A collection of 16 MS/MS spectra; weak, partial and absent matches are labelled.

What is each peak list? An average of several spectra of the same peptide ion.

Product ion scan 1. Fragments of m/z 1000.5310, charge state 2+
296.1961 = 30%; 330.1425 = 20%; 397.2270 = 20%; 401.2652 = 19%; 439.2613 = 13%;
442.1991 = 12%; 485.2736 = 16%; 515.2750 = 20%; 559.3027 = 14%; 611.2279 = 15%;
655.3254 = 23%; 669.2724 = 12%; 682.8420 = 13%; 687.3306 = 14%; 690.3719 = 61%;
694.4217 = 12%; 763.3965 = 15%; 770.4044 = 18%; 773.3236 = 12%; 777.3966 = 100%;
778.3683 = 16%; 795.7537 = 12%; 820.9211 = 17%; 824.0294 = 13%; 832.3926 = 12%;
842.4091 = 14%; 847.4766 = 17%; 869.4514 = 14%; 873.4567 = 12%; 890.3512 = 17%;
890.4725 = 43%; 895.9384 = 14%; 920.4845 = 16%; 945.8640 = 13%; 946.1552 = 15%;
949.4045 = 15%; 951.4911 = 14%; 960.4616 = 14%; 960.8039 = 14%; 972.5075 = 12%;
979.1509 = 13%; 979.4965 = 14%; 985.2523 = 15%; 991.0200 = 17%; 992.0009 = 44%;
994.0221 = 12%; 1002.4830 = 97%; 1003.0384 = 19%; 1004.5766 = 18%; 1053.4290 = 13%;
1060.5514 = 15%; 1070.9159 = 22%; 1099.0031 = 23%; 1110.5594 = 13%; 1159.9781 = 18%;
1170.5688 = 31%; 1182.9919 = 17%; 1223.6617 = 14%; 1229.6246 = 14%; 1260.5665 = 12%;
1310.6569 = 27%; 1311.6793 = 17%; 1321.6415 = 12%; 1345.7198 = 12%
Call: PLDELSNDIILSALQSSGK (confidence 0.60)
Marked peaks:
ion	m/z
y8	777.3966
y7	690.3719
precursor-NH3²⁺	992.0009
y9	890.4725
b12	1310.6569
b6	655.3254
b12 M+1	1311.6793
b9-H2O	979.4965
b11	1223.6617
b10	1110.5594
y9-NH3	873.4567
y13	1345.7198

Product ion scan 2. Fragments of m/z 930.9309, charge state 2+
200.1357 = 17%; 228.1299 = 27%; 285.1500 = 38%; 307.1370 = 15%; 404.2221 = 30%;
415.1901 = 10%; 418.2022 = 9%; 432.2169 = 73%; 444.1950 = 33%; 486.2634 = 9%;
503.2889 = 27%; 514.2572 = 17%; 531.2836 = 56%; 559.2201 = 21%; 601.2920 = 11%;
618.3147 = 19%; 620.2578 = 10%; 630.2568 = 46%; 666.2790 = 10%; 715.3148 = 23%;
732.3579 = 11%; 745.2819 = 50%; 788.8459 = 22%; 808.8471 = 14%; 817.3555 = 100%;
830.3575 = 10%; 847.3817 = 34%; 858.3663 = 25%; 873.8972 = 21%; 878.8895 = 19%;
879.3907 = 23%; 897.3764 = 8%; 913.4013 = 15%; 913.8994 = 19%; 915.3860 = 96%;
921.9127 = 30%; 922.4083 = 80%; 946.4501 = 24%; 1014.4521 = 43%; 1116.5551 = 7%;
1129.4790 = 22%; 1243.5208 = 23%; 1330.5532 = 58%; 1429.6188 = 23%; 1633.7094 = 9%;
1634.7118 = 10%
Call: NIGFVSNDVGLDADHC[Carbamidomethyl]K (confidence 0.99)
Monoisotopic mass: 1859.8472 Da
Marked peaks:
ion	m/z
y15²⁺	817.3555
y8	915.3860
precursor-NH3²⁺	922.4083
b4	432.2169
y12	1330.5532
b5	531.2836
y6	745.2819
y5	630.2568
y9	1014.4521
b3	285.1500
b8	847.3817
y3	444.1950
precursor-H2O²⁺	921.9127
a4	404.2221
a5	503.2889
b2	228.1299
y7	858.3663
b9	946.4501
y11	1243.5208
y13	1429.6188
y13²⁺	715.3148
y14²⁺	788.8459
y10	1129.4790
y16²⁺	873.8972
y4	559.2201
b6	618.3147
a2	200.1357
b5-NH3	514.2572
y2	307.1370
y15-NH3²⁺	808.8471
b6-NH3	601.2920
b7	732.3579
y15 M+1	1634.7118
b4-NH3	415.1901
b8-NH3	830.3575
y15	1633.7094
y8-H2O	897.3764
b11	1116.5551

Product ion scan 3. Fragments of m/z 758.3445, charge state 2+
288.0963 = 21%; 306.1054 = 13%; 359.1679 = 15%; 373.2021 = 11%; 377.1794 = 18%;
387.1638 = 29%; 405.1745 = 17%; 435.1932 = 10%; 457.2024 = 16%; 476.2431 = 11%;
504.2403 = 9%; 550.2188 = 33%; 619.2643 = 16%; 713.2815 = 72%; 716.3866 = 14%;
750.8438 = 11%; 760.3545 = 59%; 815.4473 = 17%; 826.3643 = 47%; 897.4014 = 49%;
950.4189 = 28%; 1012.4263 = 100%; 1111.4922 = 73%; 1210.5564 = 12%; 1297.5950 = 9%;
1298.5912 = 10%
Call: MSSVVDALYDC[Carbamidomethyl]QK (confidence 0.99)
Monoisotopic mass: 1514.6745 Da
Marked peaks:
ion	m/z
y8	1012.4263
y9	1111.4922
y5	713.2815
y7	897.4014
y6	826.3643
y4	550.2188
b4-H2O	387.1638
b3-H2O	288.0963
a4	377.1794
b4	405.1745
b6	619.2643
b3	306.1054
y10	1210.5564
internal SSVV	373.2021
a5	476.2431
y3	435.1932
y11 M+1	1298.5912
y11	1297.5950
b5	504.2403

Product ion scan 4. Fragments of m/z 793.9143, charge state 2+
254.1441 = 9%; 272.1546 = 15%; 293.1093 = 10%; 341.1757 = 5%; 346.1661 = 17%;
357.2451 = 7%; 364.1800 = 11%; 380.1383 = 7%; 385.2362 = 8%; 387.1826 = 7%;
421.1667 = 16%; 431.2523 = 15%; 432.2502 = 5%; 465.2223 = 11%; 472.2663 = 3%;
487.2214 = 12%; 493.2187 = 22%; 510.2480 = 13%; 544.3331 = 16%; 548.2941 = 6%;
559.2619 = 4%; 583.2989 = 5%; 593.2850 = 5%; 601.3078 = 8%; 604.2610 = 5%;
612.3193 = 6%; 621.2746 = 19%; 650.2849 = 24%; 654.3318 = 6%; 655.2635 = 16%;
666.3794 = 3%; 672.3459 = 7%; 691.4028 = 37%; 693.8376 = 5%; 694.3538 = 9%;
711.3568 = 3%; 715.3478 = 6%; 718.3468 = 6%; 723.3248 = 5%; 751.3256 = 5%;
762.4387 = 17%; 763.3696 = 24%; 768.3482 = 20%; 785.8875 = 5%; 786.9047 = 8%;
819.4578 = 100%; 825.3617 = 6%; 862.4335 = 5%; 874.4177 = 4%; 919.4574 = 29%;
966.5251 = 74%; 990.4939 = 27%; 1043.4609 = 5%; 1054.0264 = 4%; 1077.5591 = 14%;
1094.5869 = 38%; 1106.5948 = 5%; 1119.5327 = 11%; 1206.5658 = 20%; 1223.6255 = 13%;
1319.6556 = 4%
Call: LSYEQFGAFLANVK (confidence 0.99)
Monoisotopic mass: 1585.8140 Da
Marked peaks:
ion	m/z
y8	819.4578
y9	966.5251
y10	1094.5869
y6	691.4028
b4	493.2187
b6	768.3482
b5	621.2746
b3-H2O	346.1661
y7	762.4387
internal YEQ	421.1667
y5	544.3331
y4	431.2523
y10-NH3	1077.5591
y11	1223.6255
a4	465.2223
b3	364.1800
internal YE	293.1093
internal SYE	380.1383
y11²⁺	612.3193
b7	825.3617
y12²⁺	693.8376
b6-NH3	751.3256
y4 M+1	432.2502
a5	593.2850
b5-NH3	604.2610
b9	1043.4609

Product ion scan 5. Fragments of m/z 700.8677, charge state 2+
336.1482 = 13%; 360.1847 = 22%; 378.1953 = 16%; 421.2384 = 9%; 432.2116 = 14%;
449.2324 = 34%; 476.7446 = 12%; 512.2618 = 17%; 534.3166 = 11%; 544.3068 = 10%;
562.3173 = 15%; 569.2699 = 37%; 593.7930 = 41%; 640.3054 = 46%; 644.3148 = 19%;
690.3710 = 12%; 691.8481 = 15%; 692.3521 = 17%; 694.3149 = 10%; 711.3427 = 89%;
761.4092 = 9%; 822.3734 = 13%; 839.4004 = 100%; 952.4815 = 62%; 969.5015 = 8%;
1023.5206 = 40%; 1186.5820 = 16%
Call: LTYALQAAHQER (confidence 0.99)
Monoisotopic mass: 1399.7208 Da
Marked peaks:
ion	m/z
y7	839.4004
y6	711.3427
y8	952.4815
y5	640.3054
y10²⁺	593.7930
y9	1023.5206
y4	569.2699
b4	449.2324
b3-H2O	360.1847
y11²⁺	644.3148
y9²⁺	512.2618
precursor-H2O²⁺ M+1	692.3521
b3	378.1953
y10	1186.5820
b5	562.3173
precursor-H2O²⁺	691.8481
y3	432.2116
y7-NH3	822.3734
internal TYA	336.1482
b6	690.3710
y8²⁺	476.7446
a5	534.3166
b5-H2O	544.3068
y6-NH3	694.3149
a4	421.2384
b7	761.4092
b9	969.5015

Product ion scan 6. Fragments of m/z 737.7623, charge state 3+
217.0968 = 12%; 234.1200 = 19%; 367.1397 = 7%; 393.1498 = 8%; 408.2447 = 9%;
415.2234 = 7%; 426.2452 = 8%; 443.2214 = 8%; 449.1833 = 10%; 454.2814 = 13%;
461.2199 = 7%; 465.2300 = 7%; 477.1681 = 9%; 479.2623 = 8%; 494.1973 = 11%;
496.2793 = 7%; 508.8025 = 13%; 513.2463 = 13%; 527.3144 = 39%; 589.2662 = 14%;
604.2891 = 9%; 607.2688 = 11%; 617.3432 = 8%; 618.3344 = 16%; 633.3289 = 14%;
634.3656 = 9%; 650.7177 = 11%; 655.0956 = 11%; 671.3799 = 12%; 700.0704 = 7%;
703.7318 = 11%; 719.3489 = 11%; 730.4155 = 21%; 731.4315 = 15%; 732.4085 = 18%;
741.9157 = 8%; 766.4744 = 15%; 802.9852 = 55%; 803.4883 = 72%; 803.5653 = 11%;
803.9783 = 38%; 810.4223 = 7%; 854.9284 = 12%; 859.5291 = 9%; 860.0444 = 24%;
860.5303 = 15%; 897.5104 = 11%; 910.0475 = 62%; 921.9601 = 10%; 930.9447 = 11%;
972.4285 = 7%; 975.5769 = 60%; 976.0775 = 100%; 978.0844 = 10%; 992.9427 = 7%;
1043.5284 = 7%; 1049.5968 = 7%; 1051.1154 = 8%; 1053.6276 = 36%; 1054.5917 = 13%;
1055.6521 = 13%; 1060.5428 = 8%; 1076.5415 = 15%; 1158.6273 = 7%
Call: NFMTLPNIKVPLILGIWGGK (confidence 0.90)
Monoisotopic mass: 2210.2650 Da
Protein match: Ribulose bisphosphate carboxylase/oxygenase activase, chloroplastic (RCA1, Q9ZT00)
Location: 144-163
Marked peaks:
ion	m/z
b17²⁺	976.0775
y15²⁺ M+1	803.4883
y17²⁺	910.0475
y18²⁺	975.5769
y15²⁺	802.9852
y10²⁺	527.3144
y15²⁺ M+2	803.9783
y10	1053.6276
y7	730.4155
a2	234.1200
b13-H2O²⁺	732.4085
y7 M+1	731.4315
b5-H2O	589.2662
y18³⁺	650.7177
b4	494.1973
b5	607.2688
b4-NH3	477.1681
y16²⁺	859.5291
internal MTLP	443.2214
b3	393.1498
y6	617.3432
b10	1158.6273

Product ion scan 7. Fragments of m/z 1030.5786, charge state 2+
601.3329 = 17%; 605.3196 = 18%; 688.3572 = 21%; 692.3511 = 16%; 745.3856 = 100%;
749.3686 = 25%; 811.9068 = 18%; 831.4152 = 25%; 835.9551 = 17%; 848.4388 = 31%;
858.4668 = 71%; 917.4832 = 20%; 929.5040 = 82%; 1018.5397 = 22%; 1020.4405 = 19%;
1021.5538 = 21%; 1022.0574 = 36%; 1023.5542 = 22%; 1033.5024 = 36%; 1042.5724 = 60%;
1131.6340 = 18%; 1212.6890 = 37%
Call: LLYTNSGVGLLALGSNAIQR (confidence 0.99)
Monoisotopic mass: 2059.1426 Da
Marked peaks:
ion	m/z
y7	745.3856
y9	929.5040
y8	858.4668
y12	1212.6890
precursor-NH3²⁺	1022.0574
b8	848.4388
b8-NH3	831.4152
b7	749.3686
b10	1018.5397
precursor-H2O²⁺	1021.5538
y6	688.3572
y18²⁺	917.4832
b11	1131.6340
b5	605.3196
y5	601.3329
y17²⁺	835.9551
b6	692.3511

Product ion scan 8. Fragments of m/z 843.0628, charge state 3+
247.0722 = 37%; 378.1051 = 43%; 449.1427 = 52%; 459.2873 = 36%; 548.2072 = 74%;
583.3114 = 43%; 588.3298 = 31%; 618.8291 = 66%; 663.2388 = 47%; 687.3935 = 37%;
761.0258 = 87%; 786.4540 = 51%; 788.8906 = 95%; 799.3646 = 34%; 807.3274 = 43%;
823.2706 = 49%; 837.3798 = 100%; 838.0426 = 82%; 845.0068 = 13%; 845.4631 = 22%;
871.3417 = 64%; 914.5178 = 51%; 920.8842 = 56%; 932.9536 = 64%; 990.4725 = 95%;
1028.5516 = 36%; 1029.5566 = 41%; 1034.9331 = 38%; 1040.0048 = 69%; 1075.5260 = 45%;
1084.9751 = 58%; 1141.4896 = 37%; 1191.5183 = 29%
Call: MDMAVDC[Carbamidomethyl]KPNEAHNQVVEVNVK (confidence 0.99)
Monoisotopic mass: 2526.1665 Da
Marked peaks:
ion	m/z
precursor-NH3³⁺	837.3798
y14²⁺	788.8906
y17²⁺	990.4725
y20³⁺	761.0258
b5	548.2072
y18²⁺	1040.0048
y11²⁺	618.8291
b15²⁺	871.3417
y16²⁺	932.9536
b16²⁺	920.8842
b4	449.1427
y7	786.4540
y8	914.5178
b7	823.2706
b6	663.2388
y19²⁺	1075.5260
b14²⁺	807.3274
y10²⁺	583.3114
b3	378.1051
y9 M+1	1029.5566
b18²⁺	1034.9331
y6	687.3935
b2	247.0722
b20²⁺	1141.4896
y4	459.2873
y9	1028.5516
y21³⁺	799.3646
y5	588.3298

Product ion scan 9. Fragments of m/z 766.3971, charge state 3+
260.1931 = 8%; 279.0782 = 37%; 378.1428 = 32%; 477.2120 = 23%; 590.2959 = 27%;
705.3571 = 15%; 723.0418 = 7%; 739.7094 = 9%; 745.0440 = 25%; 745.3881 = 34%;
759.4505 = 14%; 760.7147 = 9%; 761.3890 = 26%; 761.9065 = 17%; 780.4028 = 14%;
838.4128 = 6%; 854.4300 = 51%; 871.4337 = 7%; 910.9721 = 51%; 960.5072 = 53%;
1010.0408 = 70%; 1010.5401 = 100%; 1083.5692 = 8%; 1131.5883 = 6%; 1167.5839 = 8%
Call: MM[Oxidation]VVLGELGGKDEYSLVEALK (confidence 0.55); M[Oxidation]MVVLGELGGKDEYSLVEALK (confidence 0.35)
Same sequence; the site is what is uncertain.
Marked peaks for the first candidate:
ion	m/z
y19²⁺ M+1	1010.5401
y19²⁺	1010.0408
y18²⁺	960.5072
y16²⁺	854.4300
y17²⁺	910.9721
b2	279.0782
precursor-CH4SO³⁺ M+1	745.3881
b3	378.1428
b5	590.2959
precursor-CH4SO³⁺	745.0440
b4	477.2120
y7	759.4505
precursor-NH3³⁺	760.7147
y2	260.1931
b8-H2O	871.4337

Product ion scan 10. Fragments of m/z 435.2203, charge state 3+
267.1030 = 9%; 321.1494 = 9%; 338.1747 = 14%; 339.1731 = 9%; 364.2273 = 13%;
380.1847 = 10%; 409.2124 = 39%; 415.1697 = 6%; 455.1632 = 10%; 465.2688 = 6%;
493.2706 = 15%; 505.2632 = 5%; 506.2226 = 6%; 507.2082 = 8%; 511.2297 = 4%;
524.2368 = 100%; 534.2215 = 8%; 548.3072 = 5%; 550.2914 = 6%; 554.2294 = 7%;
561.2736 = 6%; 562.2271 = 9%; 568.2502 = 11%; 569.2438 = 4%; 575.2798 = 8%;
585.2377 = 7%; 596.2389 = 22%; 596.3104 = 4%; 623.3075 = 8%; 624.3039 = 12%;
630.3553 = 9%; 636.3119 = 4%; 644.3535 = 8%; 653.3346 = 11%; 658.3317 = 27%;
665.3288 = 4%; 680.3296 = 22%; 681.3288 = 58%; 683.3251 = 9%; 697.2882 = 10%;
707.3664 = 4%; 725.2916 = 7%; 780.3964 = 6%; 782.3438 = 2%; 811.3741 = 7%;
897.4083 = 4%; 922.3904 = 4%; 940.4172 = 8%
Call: LLHEMGVDAYR (confidence 0.99)
Monoisotopic mass: 1302.6391 Da
Marked peaks:
ion	m/z
y4	524.2368
b6	681.3288
y3	409.2124
y6	680.3296
b4	493.2706
y2	338.1747
b3	364.2273
b5	624.3039
a6	653.3346
internal HEMG	455.1632
internal LHE	380.1847
internal HE	267.1030
y2-NH3	321.1494
y4-NH3	507.2082
y8	940.4172
y5	623.3075
y7	811.3741
y4-H2O	506.2226
b7	780.3964
a4	465.2688
internal LHEM	511.2297
y8-H2O	922.3904
a5	596.3104

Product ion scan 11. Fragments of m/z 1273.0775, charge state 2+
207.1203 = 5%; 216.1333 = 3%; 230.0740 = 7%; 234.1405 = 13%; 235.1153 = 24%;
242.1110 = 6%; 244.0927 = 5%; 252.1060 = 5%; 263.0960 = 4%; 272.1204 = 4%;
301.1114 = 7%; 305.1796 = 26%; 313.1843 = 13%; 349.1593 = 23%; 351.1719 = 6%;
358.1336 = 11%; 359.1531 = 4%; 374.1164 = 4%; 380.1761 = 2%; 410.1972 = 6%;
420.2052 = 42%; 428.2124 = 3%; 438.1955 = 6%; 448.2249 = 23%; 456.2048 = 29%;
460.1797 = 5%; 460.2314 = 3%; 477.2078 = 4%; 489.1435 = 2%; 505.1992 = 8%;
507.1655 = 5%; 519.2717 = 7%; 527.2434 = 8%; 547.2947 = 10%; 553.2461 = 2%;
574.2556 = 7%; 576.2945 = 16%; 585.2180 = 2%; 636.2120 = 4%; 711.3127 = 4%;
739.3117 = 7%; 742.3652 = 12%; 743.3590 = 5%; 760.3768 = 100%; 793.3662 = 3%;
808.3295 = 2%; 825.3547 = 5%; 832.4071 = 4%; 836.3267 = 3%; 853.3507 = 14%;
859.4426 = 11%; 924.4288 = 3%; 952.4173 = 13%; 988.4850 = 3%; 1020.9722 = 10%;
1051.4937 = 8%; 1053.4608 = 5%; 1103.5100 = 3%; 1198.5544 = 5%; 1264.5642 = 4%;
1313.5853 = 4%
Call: N[Deamidated]NAGFPHNVVFDEDEVPSGVDASK (confidence 0.65); NN[Deamidated]AGFPHNVVFDEDEVPSGVDASK (confidence 0.35)
Same sequence; the site is what is uncertain.
Marked peaks for the first candidate:
ion	m/z
y8	760.3768
y4	420.2052
internal PSGVD	456.2048
y3	305.1796
internal PH	235.1153
internal PHNV	448.2249
internal PHN	349.1593
y6	576.2945
b8	853.3507
y2	234.1405
internal NVV	313.1843
b9	952.4173
y8-H2O	742.3652
b4	358.1336
y9	859.4426
internal PHNVV	547.2947
y19²⁺	1020.9722
internal PSGVDA	527.2434
b5	505.1992
b10	1051.4937
b7	739.3117
y5	519.2717
b2	230.0740
b3	301.1114
internal HNV	351.1719
internal PSG	242.1110
internal PH-CO	207.1203
internal HN	252.1060
internal FDED	507.1655
a8	825.3547
b11	1198.5544
y8-H2O M+1	743.3590
precursor-NH3²⁺	1264.5642
internal EDE	374.1164
internal SGVD	359.1531
a7	711.3127
a5	477.2078
internal FD	263.0960
b12	1313.5853
internal GVD	272.1204
a9	924.4288
y11	1103.5100
y2-H2O	216.1333
b8-NH3	836.3267
y10	988.4850
internal DEDE	489.1435

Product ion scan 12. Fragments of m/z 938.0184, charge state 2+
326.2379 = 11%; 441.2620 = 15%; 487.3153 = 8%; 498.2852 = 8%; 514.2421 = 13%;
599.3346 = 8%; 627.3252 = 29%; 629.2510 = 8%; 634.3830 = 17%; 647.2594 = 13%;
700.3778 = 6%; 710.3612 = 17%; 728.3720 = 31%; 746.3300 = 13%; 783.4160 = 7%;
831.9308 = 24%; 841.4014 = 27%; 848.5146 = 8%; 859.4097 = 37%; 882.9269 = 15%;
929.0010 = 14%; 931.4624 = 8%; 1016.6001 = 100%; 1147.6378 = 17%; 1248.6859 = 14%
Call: LVIDGETMPATLFQLVK (confidence 0.99)
Monoisotopic mass: 1874.0223 Da
Marked peaks:
ion	m/z
y9	1016.6001
b8	859.4097
b7	728.3720
b6	627.3252
b8-H2O	841.4014
y15²⁺	831.9308
b7-H2O	710.3612
y10	1147.6378
y5	634.3830
b4	441.2620
precursor-H2O²⁺	929.0010
y11	1248.6859
b3	326.2379
y4	487.3153
a6	599.3346
y7	848.5146
b5	498.2852
a7	700.3778

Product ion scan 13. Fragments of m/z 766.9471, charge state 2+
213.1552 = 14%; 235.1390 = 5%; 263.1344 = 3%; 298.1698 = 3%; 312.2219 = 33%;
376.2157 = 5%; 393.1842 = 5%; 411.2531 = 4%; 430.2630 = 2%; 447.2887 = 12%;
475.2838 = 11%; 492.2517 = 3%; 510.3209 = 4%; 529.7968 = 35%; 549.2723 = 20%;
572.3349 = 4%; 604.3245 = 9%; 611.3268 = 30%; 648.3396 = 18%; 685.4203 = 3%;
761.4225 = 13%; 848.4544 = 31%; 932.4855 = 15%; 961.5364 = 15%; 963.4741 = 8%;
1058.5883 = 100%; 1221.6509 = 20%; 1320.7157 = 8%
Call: LVVYPLSLVGVSMR (confidence 0.99)
Monoisotopic mass: 1531.8796 Da
Marked peaks:
ion	m/z
y10	1058.5883
y10²⁺	529.7968
b3	312.2219
y8	848.4544
y11²⁺	611.3268
y11	1221.6509
y5	549.2723
y6	648.3396
y9	961.5364
b2	213.1552
y7	761.4225
a4	447.2887
b4	475.2838
y12	1320.7157
y3	393.1842
internal VY-CO	235.1390
internal PLSL	411.2531
internal PLSLV	510.3209
b5	572.3349
internal VY	263.1344
y4	492.2517
b6	685.4203
internal PLS	298.1698

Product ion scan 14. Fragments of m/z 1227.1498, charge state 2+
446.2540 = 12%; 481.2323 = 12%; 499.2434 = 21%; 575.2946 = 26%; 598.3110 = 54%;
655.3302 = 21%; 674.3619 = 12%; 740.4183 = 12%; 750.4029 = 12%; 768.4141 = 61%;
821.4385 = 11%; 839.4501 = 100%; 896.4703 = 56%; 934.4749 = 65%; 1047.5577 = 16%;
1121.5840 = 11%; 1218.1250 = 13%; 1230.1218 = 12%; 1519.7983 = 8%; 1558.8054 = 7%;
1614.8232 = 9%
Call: PTAASAVGLAGPGAADVLPYVEADLK (confidence 0.90)
Monoisotopic mass: 2452.2850 Da
Marked peaks:
ion	m/z
b10	839.4501
y8	934.4749
b9	768.4141
b11	896.4703
b7	598.3110
y5	575.2946
b6	499.2434
b8	655.3302
y9	1047.5577
precursor-H2O²⁺	1218.1250
y4	446.2540
b6-H2O	481.2323
b9-H2O	750.4029
a9	740.4183
y6	674.3619
b14	1121.5840
b10-H2O	821.4385
y16	1614.8232
b18	1519.7983

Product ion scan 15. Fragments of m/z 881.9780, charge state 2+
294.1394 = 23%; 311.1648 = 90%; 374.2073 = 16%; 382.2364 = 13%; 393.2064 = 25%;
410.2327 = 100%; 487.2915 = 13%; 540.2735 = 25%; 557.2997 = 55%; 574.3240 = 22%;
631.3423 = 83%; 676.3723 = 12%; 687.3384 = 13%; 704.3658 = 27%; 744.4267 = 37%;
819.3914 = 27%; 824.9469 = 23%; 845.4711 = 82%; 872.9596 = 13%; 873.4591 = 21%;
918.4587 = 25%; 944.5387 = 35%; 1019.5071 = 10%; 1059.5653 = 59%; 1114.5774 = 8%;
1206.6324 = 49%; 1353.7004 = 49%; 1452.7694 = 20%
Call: NPVVFFDVTIGSIAAGR (confidence 0.99)
Monoisotopic mass: 1761.9414 Da
Marked peaks:
ion	m/z
b4	410.2327
b3	311.1648
y7	631.3423
y9	845.4711
y11	1059.5653
b5	557.2997
y13	1353.7004
y12	1206.6324
y8	744.4267
y10	944.5387
b6	704.3658
b7	819.3914
b4-NH3	393.2064
b8	918.4587
b5-NH3	540.2735
y16²⁺	824.9469
b3-NH3	294.1394
y6	574.3240
precursor-NH3²⁺	873.4591
y14	1452.7694
y4	374.2073
b6-NH3	687.3384
a4	382.2364
y5	487.2915
precursor-H2O²⁺	872.9596
a6	676.3723
b9	1019.5071
b10-H2O	1114.5774

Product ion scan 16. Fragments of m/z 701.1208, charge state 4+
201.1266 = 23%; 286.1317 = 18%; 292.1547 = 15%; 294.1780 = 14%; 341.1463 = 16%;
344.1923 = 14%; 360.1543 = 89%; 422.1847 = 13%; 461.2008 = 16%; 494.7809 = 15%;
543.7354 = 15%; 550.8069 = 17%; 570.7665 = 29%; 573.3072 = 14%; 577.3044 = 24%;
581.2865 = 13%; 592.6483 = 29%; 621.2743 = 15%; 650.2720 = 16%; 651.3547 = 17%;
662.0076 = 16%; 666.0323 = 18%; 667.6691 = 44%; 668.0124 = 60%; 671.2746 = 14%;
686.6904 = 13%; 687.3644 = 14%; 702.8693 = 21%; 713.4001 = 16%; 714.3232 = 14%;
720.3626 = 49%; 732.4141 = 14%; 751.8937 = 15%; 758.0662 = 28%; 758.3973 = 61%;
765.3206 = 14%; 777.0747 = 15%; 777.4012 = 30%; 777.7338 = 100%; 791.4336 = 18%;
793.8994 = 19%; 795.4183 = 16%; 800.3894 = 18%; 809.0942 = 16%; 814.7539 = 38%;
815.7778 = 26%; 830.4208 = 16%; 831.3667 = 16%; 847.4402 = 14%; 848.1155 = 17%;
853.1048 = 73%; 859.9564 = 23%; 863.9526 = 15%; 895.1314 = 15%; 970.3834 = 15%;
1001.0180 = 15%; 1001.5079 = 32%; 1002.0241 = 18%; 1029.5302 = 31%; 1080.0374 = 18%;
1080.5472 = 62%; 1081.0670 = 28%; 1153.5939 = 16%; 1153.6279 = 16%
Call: MIDLGITGPEGHALSRPPILEGEATAR (confidence 0.90)
Monoisotopic mass: 2800.4542 Da
Marked peaks:
ion	m/z
b3	360.1543
y25³⁺	853.1048
y22³⁺ M+1	758.3973
y19³⁺ M+1	668.0124
y21³⁺	720.3626
y19³⁺	667.6691
y24³⁺	814.7539
y19²⁺ M+1	1001.5079
y20²⁺	1029.5302
y23³⁺ M+1	777.4012
y22³⁺	758.0662
y11²⁺	577.3044
y19²⁺ M+2	1002.0241
y21²⁺	1080.0374
internal DLG	286.1317
b23³⁺	795.4183
y11	1153.6279
internal GPEG	341.1463
y23³⁺	777.0747
y19²⁺	1001.0180
y16³⁺	573.3072
y20³⁺	686.6904

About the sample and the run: Sample source (organism): Zea mays. The fragmentation method was CID.